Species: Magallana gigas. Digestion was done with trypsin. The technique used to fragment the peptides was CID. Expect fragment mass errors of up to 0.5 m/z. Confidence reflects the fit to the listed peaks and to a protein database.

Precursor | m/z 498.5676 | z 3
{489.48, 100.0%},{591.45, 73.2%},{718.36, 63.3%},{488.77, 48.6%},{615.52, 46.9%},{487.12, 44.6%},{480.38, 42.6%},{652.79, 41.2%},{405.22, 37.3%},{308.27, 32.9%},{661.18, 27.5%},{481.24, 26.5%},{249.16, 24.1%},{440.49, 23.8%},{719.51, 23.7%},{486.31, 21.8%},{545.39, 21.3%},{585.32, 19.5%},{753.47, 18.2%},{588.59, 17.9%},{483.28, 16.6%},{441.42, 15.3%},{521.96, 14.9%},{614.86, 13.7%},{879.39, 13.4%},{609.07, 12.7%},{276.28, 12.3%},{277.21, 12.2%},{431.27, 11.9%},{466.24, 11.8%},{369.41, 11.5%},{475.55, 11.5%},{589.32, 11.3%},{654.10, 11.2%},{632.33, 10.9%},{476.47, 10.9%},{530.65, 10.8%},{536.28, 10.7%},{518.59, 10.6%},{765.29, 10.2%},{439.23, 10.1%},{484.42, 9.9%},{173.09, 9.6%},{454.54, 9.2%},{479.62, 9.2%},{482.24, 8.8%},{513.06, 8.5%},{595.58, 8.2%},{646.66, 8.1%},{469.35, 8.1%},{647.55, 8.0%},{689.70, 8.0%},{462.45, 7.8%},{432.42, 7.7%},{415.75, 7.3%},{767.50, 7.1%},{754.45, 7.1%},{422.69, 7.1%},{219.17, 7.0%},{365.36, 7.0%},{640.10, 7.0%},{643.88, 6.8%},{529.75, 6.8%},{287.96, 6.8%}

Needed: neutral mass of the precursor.
The m/z less the proton mass (1.00728), all multiplied by 3, is 1492.681 Da.

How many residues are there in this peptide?
13 residues long.

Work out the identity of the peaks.
276.28 = y_2; 405.22 = y_3; 615.52 = y_5; 308.27 = y_5²⁺; 365.36 = y_6²⁺; 422.69 = y_7²⁺; 530.65 = y_9²⁺; 661.18 = y_11²⁺; 173.09 = b_2; 287.96 = b_3; 536.28 = b_5; 765.29 = b_7; 879.39 = b_8; 440.49 = b_8²⁺; 488.77 = b_9²⁺; 545.39 = b_10²⁺; 479.62 = y_8²⁺ or b_9-H2O²⁺

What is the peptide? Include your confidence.
TADFTNDNPLETR
Confidence: 99%